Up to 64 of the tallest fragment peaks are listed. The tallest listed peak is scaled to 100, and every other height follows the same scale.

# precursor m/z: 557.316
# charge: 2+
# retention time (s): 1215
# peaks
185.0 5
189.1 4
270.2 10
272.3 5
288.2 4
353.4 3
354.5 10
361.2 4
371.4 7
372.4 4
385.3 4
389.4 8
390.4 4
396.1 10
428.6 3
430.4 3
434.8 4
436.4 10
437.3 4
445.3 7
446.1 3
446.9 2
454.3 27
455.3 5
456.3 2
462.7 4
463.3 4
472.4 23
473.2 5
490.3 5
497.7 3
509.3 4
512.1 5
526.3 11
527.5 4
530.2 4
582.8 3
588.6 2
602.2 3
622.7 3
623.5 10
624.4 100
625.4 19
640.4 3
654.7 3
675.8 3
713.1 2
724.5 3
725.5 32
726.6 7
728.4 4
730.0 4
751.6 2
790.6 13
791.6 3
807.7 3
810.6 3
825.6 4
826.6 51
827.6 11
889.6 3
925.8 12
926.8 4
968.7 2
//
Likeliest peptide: TSVTTPAALSR[Label:13C(6)15N(4)] 99%
Mods: a heavy SILAC label on R11; Molecular formula: C40[13C]6H82N10[15N]4O17; Theoretical neutral mass: 1112.6065 Da; Matched intensity: 66%; Backbone bonds with an ion: 7 of 10; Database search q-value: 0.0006; From protein: Treacle protein (Tcof1, O08784); Location: 905-915; Residues the ladder does not order: T1-S2, P6-A7, S10-R11
Fragment matches:
y2: 272.3
y3: 385.3
y4: 456.3
y6: 624.4
y7: 725.5
y8: 826.6
y9: 925.8
y9++: 463.3
b2: 189.1
b3: 288.2
b4: 389.4
b5: 490.3
y5-H2O: 509.3
y7-H2O++: 354.5
y9-H2O++: 454.3
b3-H2O: 270.2
b5-H2O: 472.4
b7-H2O: 640.4
b5-H2O isotope: 473.2
y6 isotope: 625.4
y7 isotope: 726.6
y8 isotope: 827.6
y9 isotope: 926.8

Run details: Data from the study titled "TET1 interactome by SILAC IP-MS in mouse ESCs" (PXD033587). The material is from Mus musculus. The study asks whether TET1 has catalytic activity-independent functions at bivalent genes in mouse embryonic stem cells by mapping its protein interactome. FLAG-tagged TET1 immunoprecipitates were compared with empty-vector immunoprecipitates by SILAC, in two label-swapped biological replicates. Sample conditions: material: embryonic stem cells; silac mix: empty vector IP (light) vs Tet1 FLAG IP (heavy). The proteins were cleaved with trypsin. MS/MS on LTQ Orbitrap Velos, fragmentation by CID. Fragments were measured at unit resolution, so match them within 0.5 m/z.